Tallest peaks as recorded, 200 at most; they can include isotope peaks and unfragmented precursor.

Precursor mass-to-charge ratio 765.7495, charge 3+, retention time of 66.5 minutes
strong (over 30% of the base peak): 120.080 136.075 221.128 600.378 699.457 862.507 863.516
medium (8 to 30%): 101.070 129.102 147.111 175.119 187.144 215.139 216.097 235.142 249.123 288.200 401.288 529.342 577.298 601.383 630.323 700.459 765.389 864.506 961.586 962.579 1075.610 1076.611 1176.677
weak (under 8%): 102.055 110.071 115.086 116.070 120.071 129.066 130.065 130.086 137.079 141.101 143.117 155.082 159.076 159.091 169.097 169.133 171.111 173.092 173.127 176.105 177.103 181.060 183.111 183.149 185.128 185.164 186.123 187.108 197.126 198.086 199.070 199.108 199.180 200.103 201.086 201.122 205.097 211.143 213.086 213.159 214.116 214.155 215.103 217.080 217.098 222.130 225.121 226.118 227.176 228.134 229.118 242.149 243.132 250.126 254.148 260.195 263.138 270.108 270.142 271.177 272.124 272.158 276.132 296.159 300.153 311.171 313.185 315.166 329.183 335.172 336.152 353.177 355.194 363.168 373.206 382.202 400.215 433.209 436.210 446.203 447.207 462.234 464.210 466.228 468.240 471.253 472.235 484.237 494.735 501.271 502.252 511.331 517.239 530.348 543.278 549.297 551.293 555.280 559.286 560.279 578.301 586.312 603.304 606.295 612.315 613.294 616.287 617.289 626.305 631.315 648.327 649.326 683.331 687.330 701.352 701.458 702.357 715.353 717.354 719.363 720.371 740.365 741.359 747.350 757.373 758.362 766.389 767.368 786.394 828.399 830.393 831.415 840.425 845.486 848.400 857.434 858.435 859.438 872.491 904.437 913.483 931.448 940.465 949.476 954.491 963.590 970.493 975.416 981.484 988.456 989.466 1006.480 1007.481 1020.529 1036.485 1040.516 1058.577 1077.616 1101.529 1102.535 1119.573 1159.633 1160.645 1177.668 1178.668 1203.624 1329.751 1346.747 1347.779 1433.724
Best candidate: TFSQLAAETGLTNVYVAQLLR
Probability: 99%
Competing matches: -
PTMs: none
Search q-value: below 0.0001
Protein match: Cyanate hydratase (CYN, O22683)
Residues: 23-43
Protein's organism: Arabidopsis thaliana
Measured neutral mass: 2294.227 Da
Order taken from the database: T1-F2
Identified fragments: 101.070 (immonium Q); 102.055 (immonium E); 120.080 (immonium F); 136.075 (immonium Y); 137.079 (immonium Y 13C); 143.117 (internal-GL-CO); 159.076 (internal-TG); 171.111 (internal-GL); 173.092 (internal-AE-CO); 175.119 (y1); 185.128 (internal-LA); 186.123 (internal-NV-CO); 187.144 (internal-LT-CO); 197.126 (internal-LT-H2O); 198.086 (internal-SQ-H2O); 199.180 (internal-LL-CO); 200.103 (internal-AQ); 201.086 (internal-AE); 214.116 (internal-NV); 214.155 (internal-QL-CO); 215.139 (internal-LT); 216.097 (internal-SQ); 217.098 (internal-SQ 13C); 221.128 (a2); 222.130 (a2 13C); 227.176 (internal-LL); 235.142 (internal-VY-CO); 242.149 (internal-QL); 249.123 (b2); 250.126 (b2 13C); 254.148 (internal-TGL-H2O); 263.138 (internal-VY); 271.177 (y2-NH3); 272.124 (internal-AAE); 272.158 (internal-TGL); 288.200 (y2); 311.171 (internal-SQL-H2O); 313.185 (internal-QLA); 315.166 (internal-TNV); 329.183 (internal-SQL); 336.152 (b3); 373.206 (internal-TGLT); 400.215 (internal-SQLA); 401.288 (y3); 446.203 (b4-H2O); 447.207 (b4-H2O 13C); 462.234 (internal-YVAQ); 464.210 (b4); 511.331 (y4-H2O); 529.342 (y4); 530.348 (y4 13C); 549.297 (a5); 559.286 (b5-H2O); 560.279 (b5-NH3); 577.298 (b5); 578.301 (b5 13C); 600.378 (y5); 601.383 (y5 13C); 630.323 (b6-H2O); 631.315 (b6-NH3); 648.327 (b6); 649.326 (b6 13C); 699.457 (y6); 700.459 (y6 13C); 701.352 (b7-H2O); 701.458 (y6 13C2); 702.357 (b7-H2O 13C); 719.363 (b7); 720.371 (b7 13C); 830.393 (b8-H2O); 845.486 (y7-NH3); 848.400 (b8); 862.507 (y7); 863.516 (y7 13C); 931.448 (b9-H2O); 961.586 (y8); 988.456 (b10-H2O); 989.466 (b10-H2O 13C); 1006.480 (b10); 1007.481 (b10 13C); 1058.577 (y9-NH3); 1075.610 (y9); 1076.611 (y9 13C); 1077.616 (y9 13C2); 1101.529 (b11-H2O); 1102.535 (b11-NH3); 1119.573 (b11); 1159.633 (y10-NH3); 1160.645 (y10-NH3 13C); 1176.677 (y10); 1329.751 (y12-NH3); 1346.747 (y12); 1433.724 (b14)

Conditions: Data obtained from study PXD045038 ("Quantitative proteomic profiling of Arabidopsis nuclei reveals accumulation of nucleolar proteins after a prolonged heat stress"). The sample is from Arabidopsis thaliana. Recorded for this sample: strain: Col-0; material: seedling nuclei; time: 15-day-old seedlings; medium: MS medium with 1% sucrose; extract: nuclear protein extract. Protein cleavage by trypsin. Instrument = Q Exactive Plus.